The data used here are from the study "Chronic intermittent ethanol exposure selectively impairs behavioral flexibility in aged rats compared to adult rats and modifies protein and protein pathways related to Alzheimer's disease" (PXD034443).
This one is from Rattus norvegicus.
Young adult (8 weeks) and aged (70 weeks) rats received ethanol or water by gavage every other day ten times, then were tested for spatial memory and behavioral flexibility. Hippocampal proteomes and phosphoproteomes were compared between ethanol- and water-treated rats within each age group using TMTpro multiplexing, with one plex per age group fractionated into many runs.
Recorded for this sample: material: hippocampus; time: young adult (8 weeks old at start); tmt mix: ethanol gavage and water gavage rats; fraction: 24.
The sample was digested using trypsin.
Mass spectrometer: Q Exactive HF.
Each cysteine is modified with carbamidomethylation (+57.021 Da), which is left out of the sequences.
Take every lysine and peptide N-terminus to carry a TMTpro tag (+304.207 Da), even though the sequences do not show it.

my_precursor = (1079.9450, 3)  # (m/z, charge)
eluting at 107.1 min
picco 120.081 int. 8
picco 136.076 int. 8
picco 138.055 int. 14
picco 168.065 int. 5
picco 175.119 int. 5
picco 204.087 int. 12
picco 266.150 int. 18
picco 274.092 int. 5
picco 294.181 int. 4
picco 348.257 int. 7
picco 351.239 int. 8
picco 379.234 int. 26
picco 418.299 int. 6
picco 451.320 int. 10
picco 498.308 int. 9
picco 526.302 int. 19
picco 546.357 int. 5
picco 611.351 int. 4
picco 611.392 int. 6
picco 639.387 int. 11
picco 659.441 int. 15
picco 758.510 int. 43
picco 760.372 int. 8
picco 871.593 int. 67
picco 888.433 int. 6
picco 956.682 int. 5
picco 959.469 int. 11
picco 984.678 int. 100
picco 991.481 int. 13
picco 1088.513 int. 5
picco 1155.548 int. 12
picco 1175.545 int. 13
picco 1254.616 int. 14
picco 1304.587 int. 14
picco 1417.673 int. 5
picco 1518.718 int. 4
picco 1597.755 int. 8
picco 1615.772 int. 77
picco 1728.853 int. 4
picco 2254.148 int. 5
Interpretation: LQLVLLPPALFIPTLESEAQWQEAAR (prob. 0.99)
Chemical formula: C145[13C]7H242N34[15N]2O41
Precursor error: -0.1 ppm
Explained intensity: 79%
Cleavages seen: 17 of 25
Species: Rattus norvegicus
Residues whose order the peaks leave open: P7-F11, W21-A25
Peak identities:
ion	m/z
Imm-F	120.081
y1	175.119
PPA internal	266.150
LPPA internal	379.234
b1	418.299
PPALF internal	526.302
b2	546.357
PPALFI internal	639.387
b3	659.441
b4	758.510
y6	760.372
b5	871.593
y7	888.433
a6	956.682
y8	959.469
b6	984.678
y9	1088.513
y10	1175.545
y11	1304.587
y12	1417.673
y13	1518.718
y14-18	1597.755
y14	1615.772
y15	1728.853
y20	2254.148